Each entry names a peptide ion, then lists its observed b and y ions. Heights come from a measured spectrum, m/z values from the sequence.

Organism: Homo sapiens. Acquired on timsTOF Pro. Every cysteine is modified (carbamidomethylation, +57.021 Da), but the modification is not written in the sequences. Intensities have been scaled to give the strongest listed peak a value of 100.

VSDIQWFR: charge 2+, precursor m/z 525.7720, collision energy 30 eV
302.135	54.2 b3
508.267	100.0 y3
636.325	58.5 y4
749.409	66.5 y5
864.436	89.0 y6
951.468	89.6 y7

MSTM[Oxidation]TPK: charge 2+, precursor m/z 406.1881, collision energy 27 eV
244.166	63.9 y2
345.213	61.7 y3
492.249	43.6 y4
593.296	63.1 y5
680.328	100.0 y6

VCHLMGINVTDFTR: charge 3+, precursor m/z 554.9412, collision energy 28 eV
276.167	9.3 y2
349.659	6.1 b6++
397.165	31.2 b3
406.201	22.1 b7++
423.235	13.9 y3
463.223	8.2 b8++
483.256	12.3 y8++
510.249	23.5 b4
512.757	16.7 b9++
538.262	37.3 y4
563.281	16.2 b10++
639.310	100.0 y5
641.290	19.7 b5
698.311	24.9 b6
738.378	28.1 y6
782.374	9.8 y13++
811.395	18.2 b7
852.421	42.3 y7
925.438	22.6 b8
1022.527	5.9 y9
1024.507	13.3 b9

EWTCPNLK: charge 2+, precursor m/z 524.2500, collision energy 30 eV
316.129	39.3 b2
374.240	47.2 y3
471.293	86.5 y4
631.323	51.7 y5
732.371	100.0 y6